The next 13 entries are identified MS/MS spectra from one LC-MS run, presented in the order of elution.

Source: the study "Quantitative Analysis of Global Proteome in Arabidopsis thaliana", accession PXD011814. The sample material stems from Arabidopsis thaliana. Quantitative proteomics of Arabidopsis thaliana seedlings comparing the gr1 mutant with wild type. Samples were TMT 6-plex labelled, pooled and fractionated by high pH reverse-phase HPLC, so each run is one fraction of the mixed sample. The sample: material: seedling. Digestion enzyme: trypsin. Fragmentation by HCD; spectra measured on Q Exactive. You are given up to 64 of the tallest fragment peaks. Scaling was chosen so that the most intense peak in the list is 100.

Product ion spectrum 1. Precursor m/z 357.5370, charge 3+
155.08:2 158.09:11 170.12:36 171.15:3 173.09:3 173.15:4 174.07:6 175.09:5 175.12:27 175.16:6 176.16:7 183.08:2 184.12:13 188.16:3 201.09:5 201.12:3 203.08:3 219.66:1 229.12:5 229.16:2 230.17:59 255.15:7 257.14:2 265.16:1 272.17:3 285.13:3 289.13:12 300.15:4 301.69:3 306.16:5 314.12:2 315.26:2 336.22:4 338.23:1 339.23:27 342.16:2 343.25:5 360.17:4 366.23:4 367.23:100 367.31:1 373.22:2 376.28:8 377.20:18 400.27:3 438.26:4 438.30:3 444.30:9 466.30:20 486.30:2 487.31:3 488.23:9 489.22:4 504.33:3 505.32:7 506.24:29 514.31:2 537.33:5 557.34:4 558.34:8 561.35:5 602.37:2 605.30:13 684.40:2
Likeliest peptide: [TMT6plex]-HVVEAMR
P(correct): 99%
Peaks accounted for: 158.09: y1-17, 173.09: EA-28 internal, 175.09: AM-28 internal, 175.12: y1, 183.08: EA-18 internal, 184.12: b1^2, 201.09: EA internal, 201.12: VE-28 internal, 203.08: AM internal, 229.12: VE internal, 230.17: cleaved tag, 289.13: y2-17, 300.15: VEA internal, 306.16: y2, 339.23: a1, 360.17: y3-17, 367.23: b1, 377.20: y3, 438.30: a2, 466.30: b2, 488.23: y4-18, 506.24: y4, 605.30: y5

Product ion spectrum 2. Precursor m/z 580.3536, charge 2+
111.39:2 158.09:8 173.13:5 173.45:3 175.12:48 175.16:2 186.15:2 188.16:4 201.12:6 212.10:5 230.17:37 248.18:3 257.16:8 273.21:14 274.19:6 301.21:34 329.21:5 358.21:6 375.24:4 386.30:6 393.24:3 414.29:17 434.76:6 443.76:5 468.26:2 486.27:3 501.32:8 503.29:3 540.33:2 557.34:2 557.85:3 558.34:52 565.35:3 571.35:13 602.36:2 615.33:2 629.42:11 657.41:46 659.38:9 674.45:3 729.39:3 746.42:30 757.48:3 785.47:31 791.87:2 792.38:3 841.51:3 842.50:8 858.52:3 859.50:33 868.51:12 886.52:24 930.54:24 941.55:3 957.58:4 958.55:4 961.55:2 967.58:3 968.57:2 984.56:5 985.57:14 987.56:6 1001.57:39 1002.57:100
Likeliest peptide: [TMT6plex]-AISGVQTVR
P(correct): 99%
Peaks accounted for: 158.09: y1-17, 173.13: IS-28 internal, 175.12: y1, 201.12: IS internal, 230.17: cleaved tag, 257.16: y2-17, 273.21: a1, 274.19: y2, 301.21: b1, 358.21: y3-17, 375.24: y3, 386.30: a2, 414.29: b2, 486.27: y4-17, 501.32: b3, 503.29: y4, 540.33: b4-18, 558.34: b4, 571.35: precursor-18^2, 602.36: y5, 629.42: a5, 657.41: b5, 659.38: y6, 729.39: y7-17, 746.42: y7, 757.48: a6, 785.47: b6, 858.52: a7, 859.50: y8, 868.51: b7-18, 886.52: b7, 967.58: b8-18, 968.57: b8-17

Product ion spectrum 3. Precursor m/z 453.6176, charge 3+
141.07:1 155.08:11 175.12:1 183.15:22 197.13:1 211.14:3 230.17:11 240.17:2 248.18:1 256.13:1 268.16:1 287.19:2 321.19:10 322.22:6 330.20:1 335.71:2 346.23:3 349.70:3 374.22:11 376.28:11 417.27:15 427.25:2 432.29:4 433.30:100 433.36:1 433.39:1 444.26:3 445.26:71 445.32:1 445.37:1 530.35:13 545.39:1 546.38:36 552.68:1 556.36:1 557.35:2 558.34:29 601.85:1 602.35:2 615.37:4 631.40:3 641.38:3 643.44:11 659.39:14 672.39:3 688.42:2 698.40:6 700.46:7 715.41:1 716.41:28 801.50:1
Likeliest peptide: [TMT6plex]-GSAITGPIGK[TMT6plex]
P(correct): 99%
Peaks accounted for: 155.08: GP internal, 183.15: PI-28 internal, 211.14: PI internal, 230.17: cleaved tag, 256.13: TGP internal, 268.16: GPI internal, 287.19: b1, 322.22: y4^2, 346.23: a2, 374.22: b2, 376.28: y1, 417.27: a3, 427.25: b3-18, 433.30: y2, 445.26: b3, 530.35: a4, 546.38: y3, 558.34: b4, 631.40: a5, 641.38: b5-18, 643.44: y4, 659.39: b5, 688.42: a6, 698.40: b6-18, 700.46: y5, 716.41: b6, 801.50: y6

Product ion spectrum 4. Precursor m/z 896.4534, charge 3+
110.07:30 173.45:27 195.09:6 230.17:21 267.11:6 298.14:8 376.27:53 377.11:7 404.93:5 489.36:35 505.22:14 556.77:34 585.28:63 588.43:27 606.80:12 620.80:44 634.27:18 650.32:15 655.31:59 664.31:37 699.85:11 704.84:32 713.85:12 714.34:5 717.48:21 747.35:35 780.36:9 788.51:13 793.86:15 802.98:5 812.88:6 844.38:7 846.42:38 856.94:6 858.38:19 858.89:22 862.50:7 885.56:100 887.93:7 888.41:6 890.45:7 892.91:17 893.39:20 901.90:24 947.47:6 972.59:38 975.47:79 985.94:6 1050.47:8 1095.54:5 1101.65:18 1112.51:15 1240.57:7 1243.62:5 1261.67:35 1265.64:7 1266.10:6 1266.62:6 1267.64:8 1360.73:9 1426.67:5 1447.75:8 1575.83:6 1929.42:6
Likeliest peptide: [TMT6plex]-C[Carbamidomethyl]DELVEHGASVC[Carbamidomethyl]ESPAEVIK[TMT6plex]
P(correct): 99%
Peaks accounted for: 110.07: Imm-H, 195.09: HG internal, 230.17: cleaved tag, 267.11: EH internal, 298.14: PAE internal, 376.27: y1, 377.11: C[Carbamidomethyl]ES internal, 489.36: y2, 505.22: b2, 556.77: b7^2, 585.28: b8^2, 588.43: y3, 620.80: b9^2, 634.27: b3, 655.31: b10-18^2, 664.31: b10^2, 704.84: b11-18^2, 713.85: b11^2, 717.48: y4, 747.35: b4, 788.51: y5, 793.86: b12^2, 846.42: b5, 856.94: y14^2, 858.38: b13^2, 858.89: b13^2+i, 885.56: y6, 890.45: precursor-18^3, 901.90: b14^2, 947.47: a6, 972.59: y7, 975.47: b6, 985.94: b16^2, 1050.47: b17^2, 1240.57: b9, 1261.67: y9, 1360.73: y10, 1426.67: b11, 1447.75: y11, 1575.83: y13

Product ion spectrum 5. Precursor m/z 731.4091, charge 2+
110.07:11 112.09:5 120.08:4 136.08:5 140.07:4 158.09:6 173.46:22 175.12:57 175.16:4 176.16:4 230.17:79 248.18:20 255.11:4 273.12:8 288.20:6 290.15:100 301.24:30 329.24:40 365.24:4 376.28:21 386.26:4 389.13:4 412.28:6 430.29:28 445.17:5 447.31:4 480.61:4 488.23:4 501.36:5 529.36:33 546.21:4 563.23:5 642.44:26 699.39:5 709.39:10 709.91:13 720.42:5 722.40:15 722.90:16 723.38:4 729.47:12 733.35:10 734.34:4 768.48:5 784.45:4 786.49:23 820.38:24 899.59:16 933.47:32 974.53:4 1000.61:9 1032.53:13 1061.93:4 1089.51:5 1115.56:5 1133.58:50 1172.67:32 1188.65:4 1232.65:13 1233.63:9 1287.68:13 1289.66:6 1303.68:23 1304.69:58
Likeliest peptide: [TMT6plex]-VTVISGLTGDDR
P(correct): 99%
Peaks accounted for: 112.09: Imm-R-17, 158.09: y1-17, 175.12: y1, 230.17: cleaved tag, 273.12: y2-17, 290.15: y2, 301.24: a1, 329.24: b1, 412.28: b2-18, 430.29: b2, 445.17: y4-17, 501.36: a3, 529.36: b3, 546.21: y5-17, 642.44: b4, 722.40: precursor-18^2, 722.90: precursor-17^2, 729.47: b5, 733.35: y7, 768.48: b6-18, 786.49: b6, 820.38: y8, 933.47: y9, 1032.53: y10, 1115.56: y11-18, 1133.58: y11, 1172.67: b10

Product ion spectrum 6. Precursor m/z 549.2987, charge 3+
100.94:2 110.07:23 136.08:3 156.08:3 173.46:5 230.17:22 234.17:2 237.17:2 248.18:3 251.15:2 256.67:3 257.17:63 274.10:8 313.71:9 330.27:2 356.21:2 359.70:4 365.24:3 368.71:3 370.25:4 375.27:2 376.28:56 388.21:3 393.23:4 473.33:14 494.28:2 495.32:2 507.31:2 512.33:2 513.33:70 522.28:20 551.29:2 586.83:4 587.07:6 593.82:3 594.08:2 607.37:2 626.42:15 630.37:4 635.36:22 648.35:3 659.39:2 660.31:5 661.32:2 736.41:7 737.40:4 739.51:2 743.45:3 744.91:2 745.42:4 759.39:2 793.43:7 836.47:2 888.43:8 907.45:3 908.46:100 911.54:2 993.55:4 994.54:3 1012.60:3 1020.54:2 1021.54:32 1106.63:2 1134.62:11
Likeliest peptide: [TMT6plex]-WEDVEVGEPK[TMT6plex]
P(correct): 90%
Peaks accounted for: 230.17: cleaved tag, 237.17: y2^2, 376.28: y1, 473.33: y2, 659.39: y4, 759.39: b4, 888.43: b5

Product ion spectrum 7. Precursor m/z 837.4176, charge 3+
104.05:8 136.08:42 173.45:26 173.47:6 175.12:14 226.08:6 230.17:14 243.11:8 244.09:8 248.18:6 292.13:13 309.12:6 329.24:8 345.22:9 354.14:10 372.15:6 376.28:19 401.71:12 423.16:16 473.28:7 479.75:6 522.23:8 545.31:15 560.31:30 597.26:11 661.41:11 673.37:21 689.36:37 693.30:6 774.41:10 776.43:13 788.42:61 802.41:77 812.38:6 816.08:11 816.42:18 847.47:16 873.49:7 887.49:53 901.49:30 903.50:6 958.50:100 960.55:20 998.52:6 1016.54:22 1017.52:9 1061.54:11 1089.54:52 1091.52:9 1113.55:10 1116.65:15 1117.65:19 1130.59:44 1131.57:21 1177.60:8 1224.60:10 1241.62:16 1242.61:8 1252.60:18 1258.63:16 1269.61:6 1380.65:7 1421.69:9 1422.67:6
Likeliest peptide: [TMT6plex]-VSEQEVGMYQNEVVESQGIR
P(correct): 99%
Peaks accounted for: 104.05: Imm-M, 136.08: Imm-Y, 175.12: y1, 226.08: NE-18 internal, 230.17: cleaved tag, 243.11: QN internal, 244.09: NE internal, 292.13: YQ internal, 329.24: b1, 345.22: y3, 354.14: QNE-18 internal, 372.15: QNE internal, 473.28: y4, 545.31: b3, 560.31: y5, 673.37: b4, 689.36: y6, 788.42: y7, 802.41: b5, 887.49: y8, 901.49: b6, 958.50: b7, 998.52: y9-18, 1016.54: y9, 1089.54: b8, 1091.52: y19^2, 1113.55: y10-17, 1130.59: y10, 1241.62: y11-17, 1252.60: b9, 1258.63: y11, 1380.65: b10, 1421.69: y12

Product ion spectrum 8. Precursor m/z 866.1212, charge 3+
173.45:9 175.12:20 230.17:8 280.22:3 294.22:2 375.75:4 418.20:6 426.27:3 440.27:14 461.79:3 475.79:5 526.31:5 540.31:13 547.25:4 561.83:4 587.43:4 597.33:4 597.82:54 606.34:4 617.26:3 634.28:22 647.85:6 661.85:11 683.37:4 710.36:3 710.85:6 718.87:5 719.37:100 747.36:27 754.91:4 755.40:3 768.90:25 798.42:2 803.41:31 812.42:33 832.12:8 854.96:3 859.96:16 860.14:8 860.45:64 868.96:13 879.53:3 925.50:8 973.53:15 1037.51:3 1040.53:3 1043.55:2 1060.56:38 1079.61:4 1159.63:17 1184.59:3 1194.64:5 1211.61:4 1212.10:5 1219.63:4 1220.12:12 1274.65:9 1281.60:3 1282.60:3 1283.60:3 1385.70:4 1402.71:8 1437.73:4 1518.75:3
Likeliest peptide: [TMT6plex]-K[TMT6plex]YEAEDQDVSLLLSEQDR
P(correct): 99%
Peaks accounted for: 175.12: y1, 230.17: cleaved tag, 294.22: b1^2, 375.75: b2^2, 418.20: y3, 440.27: b3^2, 475.79: b4^2, 540.31: b5^2, 547.25: y4, 587.43: b1, 597.82: b6^2, 634.28: y5, 661.85: b7^2, 710.36: b8-18^2, 710.85: b8-17^2, 719.37: b8^2, 747.36: y6, 768.90: b9^2, 803.41: b10-18^2, 812.42: b10^2, 859.96: b11-18^2, 860.45: y7, 868.96: b11^2, 879.53: b3, 925.50: b12^2, 973.53: y8, 1060.56: y9, 1079.61: b5, 1159.63: y10, 1194.64: b6, 1211.61: b17^2, 1274.65: y11, 1385.70: y12-17, 1402.71: y12, 1437.73: b8

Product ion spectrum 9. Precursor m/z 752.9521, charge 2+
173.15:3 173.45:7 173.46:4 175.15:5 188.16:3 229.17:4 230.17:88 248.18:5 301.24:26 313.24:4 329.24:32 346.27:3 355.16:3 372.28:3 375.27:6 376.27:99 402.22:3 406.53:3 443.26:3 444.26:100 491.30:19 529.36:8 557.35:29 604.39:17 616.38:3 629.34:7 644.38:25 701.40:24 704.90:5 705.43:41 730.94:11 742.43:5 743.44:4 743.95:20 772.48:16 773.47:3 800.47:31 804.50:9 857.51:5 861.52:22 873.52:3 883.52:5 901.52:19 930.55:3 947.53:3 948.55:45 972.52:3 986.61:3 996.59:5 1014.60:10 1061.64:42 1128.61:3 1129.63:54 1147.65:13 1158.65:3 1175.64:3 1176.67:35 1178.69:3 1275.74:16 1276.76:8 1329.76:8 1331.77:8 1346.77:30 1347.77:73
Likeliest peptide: [TMT6plex]-VDISGVTLDK[TMT6plex]
P(correct): 99%
Peaks accounted for: 230.17: cleaved tag, 301.24: a1, 329.24: b1, 376.27: y1, 444.26: b2, 491.30: y2, 529.36: a3, 557.35: b3, 604.39: y3, 644.38: b4, 701.40: b5, 705.43: y4, 743.95: precursor-18^2, 800.47: b6, 804.50: y5, 861.52: y6, 901.52: b7, 930.55: y7-18, 948.55: y7, 986.61: a8, 996.59: b8-18, 1014.60: b8, 1061.64: y8, 1129.63: b9, 1158.65: y9-18, 1176.67: y9

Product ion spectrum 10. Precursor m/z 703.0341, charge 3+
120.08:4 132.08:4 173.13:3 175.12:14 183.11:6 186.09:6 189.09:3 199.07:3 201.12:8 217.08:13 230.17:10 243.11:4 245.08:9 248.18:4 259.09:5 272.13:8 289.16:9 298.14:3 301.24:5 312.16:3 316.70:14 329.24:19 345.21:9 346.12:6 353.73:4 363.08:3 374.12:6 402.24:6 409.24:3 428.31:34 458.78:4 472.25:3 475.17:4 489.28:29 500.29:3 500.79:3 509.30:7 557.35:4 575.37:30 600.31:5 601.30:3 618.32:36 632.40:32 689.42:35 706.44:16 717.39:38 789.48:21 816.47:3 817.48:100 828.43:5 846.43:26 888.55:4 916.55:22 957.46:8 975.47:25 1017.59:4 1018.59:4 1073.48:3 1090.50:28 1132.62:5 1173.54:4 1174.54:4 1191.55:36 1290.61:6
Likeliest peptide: [TMT6plex]-VVFGGQVTDEEVESLNR
P(correct): 99%
Peaks accounted for: 120.08: Imm-F, 173.13: VT-28 internal, 175.12: y1, 183.11: VT-18 internal, 186.09: GQ internal, 189.09: TD-28 internal, 199.07: TD-18 internal, 201.12: VT internal, 217.08: TD internal, 230.17: cleaved tag, 243.11: GGQ internal, 245.08: DE internal, 259.09: EE internal, 272.13: y2-17, 289.16: y2, 301.24: a1, 329.24: b1, 346.12: TDE internal, 374.12: DEE internal, 402.24: y3, 428.31: b2, 472.25: y4-17, 475.17: TDEE internal, 489.28: y4, 575.37: b3, 600.31: y5-18, 618.32: y5, 632.40: b4, 689.42: b5, 717.39: y6, 789.48: a6, 817.48: b6, 828.43: y7-18, 846.43: y7, 888.55: a7, 916.55: b7, 957.46: y8-18, 975.47: y8, 1017.59: b8, 1018.59: b8+i, 1073.48: y9-17, 1090.50: y9, 1132.62: b9, 1173.54: y10-18, 1174.54: y10-18+i, 1191.55: y10, 1290.61: y11

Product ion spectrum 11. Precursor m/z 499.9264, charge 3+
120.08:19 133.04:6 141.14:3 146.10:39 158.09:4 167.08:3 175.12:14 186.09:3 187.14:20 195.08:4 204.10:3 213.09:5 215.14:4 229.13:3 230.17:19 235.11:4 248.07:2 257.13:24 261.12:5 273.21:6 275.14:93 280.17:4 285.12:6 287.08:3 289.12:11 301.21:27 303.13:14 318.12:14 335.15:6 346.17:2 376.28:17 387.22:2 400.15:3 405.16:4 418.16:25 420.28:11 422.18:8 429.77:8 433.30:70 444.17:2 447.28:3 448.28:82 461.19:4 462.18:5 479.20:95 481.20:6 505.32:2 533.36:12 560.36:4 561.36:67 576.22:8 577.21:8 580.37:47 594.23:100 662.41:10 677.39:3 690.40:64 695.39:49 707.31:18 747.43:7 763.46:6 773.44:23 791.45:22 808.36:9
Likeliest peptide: [TMT6plex]-AFLETLDGSC[Carbamidomethyl]R
P(correct): 90%
Peaks accounted for: 120.08: Imm-F, 133.04: Imm-C(cam), 158.09: y1-17, 175.12: y1, 187.14: TL-28 internal, 215.14: TL internal, 230.17: cleaved tag, 248.07: SC[Carbamidomethyl] internal, 273.21: a1, 301.21: b1, 318.12: y2-17, 335.15: y2, 405.16: y3-17, 420.28: a2, 422.18: y3, 448.28: b2, 461.19: y4-18, 462.18: y4-17, 479.20: y4, 533.36: a3, 561.36: b3, 576.22: y5-18, 577.21: y5-17, 594.23: y5, 662.41: a4, 690.40: b4, 707.31: y6, 763.46: a5, 773.44: b5-18, 791.45: b5, 808.36: y7

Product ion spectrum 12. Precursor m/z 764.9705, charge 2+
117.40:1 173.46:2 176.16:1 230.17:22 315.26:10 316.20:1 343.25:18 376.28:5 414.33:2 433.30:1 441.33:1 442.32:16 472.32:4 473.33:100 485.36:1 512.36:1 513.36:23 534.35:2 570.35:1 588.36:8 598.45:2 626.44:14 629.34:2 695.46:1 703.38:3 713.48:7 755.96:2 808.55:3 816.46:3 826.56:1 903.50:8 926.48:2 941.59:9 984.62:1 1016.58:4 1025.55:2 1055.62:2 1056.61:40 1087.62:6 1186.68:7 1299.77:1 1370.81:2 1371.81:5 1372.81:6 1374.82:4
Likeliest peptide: [TMT6plex]-IVAISLDDPK[TMT6plex]
P(correct): 99%
Peaks accounted for: 230.17: cleaved tag, 315.26: a1, 343.25: b1, 376.28: y1, 414.33: a2, 442.32: b2, 473.33: y2, 485.36: a3, 513.36: b3, 570.35: y3-18, 588.36: y3, 598.45: a4, 626.44: b4, 695.46: b5-18, 703.38: y4, 713.48: b5, 755.96: precursor-18^2, 808.55: b6-18, 816.46: y5, 826.56: b6, 903.50: y6, 941.59: b7, 1016.58: y7, 1056.61: b8, 1087.62: y8, 1186.68: y9

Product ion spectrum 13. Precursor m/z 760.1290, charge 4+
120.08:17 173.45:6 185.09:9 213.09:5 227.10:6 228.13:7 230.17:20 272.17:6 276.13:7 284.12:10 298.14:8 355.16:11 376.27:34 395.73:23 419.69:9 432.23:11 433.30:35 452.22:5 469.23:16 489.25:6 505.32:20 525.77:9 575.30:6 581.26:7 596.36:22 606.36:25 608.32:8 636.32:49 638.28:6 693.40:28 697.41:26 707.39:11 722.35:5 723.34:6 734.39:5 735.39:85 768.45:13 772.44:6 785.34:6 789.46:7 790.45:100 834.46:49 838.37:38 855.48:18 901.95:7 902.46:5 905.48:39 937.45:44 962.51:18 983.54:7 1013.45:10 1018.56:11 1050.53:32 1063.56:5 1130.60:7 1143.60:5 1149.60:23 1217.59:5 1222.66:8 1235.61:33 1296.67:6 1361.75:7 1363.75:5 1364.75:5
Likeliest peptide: [TMT6plex]-SDGFVVQTGDPEGPAEGFIDPSTEK[TMT6plex]
P(correct): 99%
Peaks accounted for: 120.08: Imm-F, 185.09: PS internal, 213.09: DP internal, 227.10: PE internal, 228.13: VQ internal, 230.17: cleaved tag, 284.12: PEG internal, 298.14: PAE internal, 355.16: EGPA internal, 376.27: y1, 395.73: y5^2, 432.23: b2, 489.25: b3, 505.32: y2, 581.26: PEGPAE internal, 606.36: y3, 636.32: b4, 693.40: y4, 707.39: a5, 735.39: b5, 772.44: y5-18, 790.45: y5, 834.46: b6, 901.95: y15^2, 905.48: y6, 962.51: b7, 1018.56: y7, 1063.56: b8, 1217.59: b10-18, 1222.66: y9, 1235.61: b10